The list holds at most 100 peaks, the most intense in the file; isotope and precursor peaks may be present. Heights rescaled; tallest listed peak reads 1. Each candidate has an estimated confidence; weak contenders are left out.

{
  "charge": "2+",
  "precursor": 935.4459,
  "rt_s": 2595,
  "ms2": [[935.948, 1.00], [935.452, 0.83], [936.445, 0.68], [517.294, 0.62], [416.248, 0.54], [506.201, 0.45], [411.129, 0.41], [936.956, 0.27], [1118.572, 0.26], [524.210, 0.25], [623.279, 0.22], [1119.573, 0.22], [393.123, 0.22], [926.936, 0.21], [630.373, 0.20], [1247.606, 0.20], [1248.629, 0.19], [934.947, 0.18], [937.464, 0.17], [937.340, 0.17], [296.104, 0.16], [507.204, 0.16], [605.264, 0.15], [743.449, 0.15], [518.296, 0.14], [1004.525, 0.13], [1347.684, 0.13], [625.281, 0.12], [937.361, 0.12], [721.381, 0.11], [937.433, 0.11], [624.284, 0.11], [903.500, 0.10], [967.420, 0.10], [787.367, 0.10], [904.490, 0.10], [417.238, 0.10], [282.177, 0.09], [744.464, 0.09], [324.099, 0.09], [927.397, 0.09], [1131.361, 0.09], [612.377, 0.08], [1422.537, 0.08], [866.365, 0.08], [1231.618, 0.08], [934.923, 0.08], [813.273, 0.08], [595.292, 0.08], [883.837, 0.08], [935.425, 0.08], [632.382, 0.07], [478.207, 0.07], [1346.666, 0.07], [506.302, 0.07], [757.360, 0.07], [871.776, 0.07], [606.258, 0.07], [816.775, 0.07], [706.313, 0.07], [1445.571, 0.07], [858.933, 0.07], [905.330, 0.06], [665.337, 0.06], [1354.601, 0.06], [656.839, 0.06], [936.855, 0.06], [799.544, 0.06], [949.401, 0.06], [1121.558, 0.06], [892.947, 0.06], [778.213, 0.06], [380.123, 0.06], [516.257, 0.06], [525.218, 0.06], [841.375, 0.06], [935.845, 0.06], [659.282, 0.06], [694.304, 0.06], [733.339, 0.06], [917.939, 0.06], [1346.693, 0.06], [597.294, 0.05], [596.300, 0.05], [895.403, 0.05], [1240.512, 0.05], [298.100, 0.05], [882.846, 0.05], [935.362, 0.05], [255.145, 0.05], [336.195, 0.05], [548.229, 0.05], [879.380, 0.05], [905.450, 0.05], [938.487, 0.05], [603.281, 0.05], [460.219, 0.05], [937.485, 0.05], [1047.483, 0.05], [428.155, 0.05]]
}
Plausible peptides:
* C[Carbamidomethyl]YSIVENTC[Carbamidomethyl]IITPTAK (confidence 99%)
Theoretical neutral mass: 1868.9012 Da | Precursor mass error: -12.8 ppm | Backbone bonds with an ion: 11 of 15 | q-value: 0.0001 | Precursor neutral mass: 1868.877 Da | Order not fixed by the main ion series: C1-Y2, P13-K16
Fragment ions: y4 at 416.25, y5 at 517.29, y6 at 630.37, y7 at 743.45, y8 at 903.50, y9 at 1004.53, y10 at 1118.57, y11 at 1247.61, y12 at 1346.69, b2 at 324.10, b3 at 411.13, b4 at 524.21, b5 at 623.28, b7 at 866.37, b8 at 967.42, b10 at 1240.51, y6-H2O at 612.38, y12-NH3++ at 665.34, y13-H2O++ at 721.38, b3-H2O at 393.12, b4-H2O at 506.20, b5-H2O at 605.26, b8-H2O at 949.40, a2 at 296.10, precursor-NH3++ at 926.94, precursor++ at 935.45, b4-H2O iso1 at 507.20, y5 iso1 at 518.30, b4 iso1 at 525.22, b5 iso1 at 624.28, precursor++ iso1 at 935.95, precursor++ iso2 at 936.45, y10 iso1 at 1119.57

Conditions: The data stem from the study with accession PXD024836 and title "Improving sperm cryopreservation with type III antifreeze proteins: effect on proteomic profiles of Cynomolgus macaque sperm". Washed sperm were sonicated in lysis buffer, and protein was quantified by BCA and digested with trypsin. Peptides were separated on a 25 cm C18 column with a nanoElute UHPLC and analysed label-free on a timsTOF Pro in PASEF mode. Proteins were subjected to digestion with trypsin. Source instrument: timsTOF Pro.